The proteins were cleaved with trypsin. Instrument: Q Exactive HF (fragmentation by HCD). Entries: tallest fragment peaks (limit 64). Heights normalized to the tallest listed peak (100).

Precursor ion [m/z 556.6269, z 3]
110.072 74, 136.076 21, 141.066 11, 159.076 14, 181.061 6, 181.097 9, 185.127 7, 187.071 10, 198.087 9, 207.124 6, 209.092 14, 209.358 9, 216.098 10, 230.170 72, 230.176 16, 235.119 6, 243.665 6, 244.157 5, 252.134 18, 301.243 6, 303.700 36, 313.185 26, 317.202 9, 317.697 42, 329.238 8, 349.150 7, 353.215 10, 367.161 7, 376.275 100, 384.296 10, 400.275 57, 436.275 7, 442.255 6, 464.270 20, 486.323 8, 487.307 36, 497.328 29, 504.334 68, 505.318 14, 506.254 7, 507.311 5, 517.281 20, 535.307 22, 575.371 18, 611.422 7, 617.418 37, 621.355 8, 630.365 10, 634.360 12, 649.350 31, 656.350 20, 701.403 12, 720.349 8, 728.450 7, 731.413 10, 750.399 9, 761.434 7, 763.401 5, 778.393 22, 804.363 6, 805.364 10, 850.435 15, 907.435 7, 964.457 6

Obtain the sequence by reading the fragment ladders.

Given a precursor m/z of 556.6269 and a charge of 3+, the neutral mass equals 1666.859 Da.

Stepping through the y ions from the C-terminus, beginning from water plus a proton (19.018):
y1 376.275: +357.257 = K(+229.16)
y2 504.334: +128.059 = Q
y3 575.371: +71.037 = A
y? 761.434: +186.063 = a gap, perhaps W, or A + D, or E + G
Between the last y ion and the whole peptide (MH+): 906.43 = an unread stretch

The b-ion series, read from the N-terminus, with a start of 1.007 (one proton):
b1 317.202: +316.195 = S with the terminal +229.16
b2 464.270: +147.068 = F
b3 535.307: +71.037 = A
b4 649.350: +114.043 = N
b5 778.393: +129.043 = E
b6 907.435: +129.042 = E
b7 964.457: +57.022 = G

Given the precursor mass, the b ion at 964.457 and the y ion at 575.371 break bonds that are 129.05 apart: E

The sequence assigned to this spectrum is (+229.16)-SFANEEGEAQK(+229.16), and its computed mass is 1666.857 Da.

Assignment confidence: secure, 99%
Fragment ions:
y1: 376.275
whole tag: 230.170
y2: 504.334
y2-NH3: 487.307
b4: 649.350
b3: 535.307
b5: 778.393
b2: 464.270
y3: 575.371
b1: 317.202
a5: 750.399
y2-H2O: 486.323
a4: 621.355
a2: 436.275
b6: 907.435
y5: 761.434
b7: 964.457
a3: 507.311
y2-NH3 2+: 244.157